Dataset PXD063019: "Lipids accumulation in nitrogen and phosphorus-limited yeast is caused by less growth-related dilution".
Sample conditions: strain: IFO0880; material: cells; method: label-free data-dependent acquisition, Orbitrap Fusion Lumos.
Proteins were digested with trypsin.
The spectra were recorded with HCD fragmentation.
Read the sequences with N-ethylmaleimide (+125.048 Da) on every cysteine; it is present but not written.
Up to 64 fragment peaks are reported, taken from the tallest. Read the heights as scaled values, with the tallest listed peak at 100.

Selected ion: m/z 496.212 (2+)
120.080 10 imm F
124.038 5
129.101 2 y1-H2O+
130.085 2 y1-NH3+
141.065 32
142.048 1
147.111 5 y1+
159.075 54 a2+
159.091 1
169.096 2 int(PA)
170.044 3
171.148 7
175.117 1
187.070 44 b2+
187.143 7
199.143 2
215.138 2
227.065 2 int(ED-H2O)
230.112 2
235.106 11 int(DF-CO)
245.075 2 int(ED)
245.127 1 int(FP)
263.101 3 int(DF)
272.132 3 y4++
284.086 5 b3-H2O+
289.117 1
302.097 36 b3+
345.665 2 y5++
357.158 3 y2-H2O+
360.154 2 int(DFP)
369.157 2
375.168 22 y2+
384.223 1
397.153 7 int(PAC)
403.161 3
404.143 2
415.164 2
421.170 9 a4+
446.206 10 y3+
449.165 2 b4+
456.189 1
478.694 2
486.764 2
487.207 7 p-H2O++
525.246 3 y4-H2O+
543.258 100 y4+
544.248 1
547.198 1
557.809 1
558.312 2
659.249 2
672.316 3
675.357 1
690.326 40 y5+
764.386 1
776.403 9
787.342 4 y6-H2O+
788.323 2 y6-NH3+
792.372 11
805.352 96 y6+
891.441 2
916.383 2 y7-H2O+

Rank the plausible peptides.
* GEDFPACK	99%

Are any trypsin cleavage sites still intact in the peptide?
Count: 0.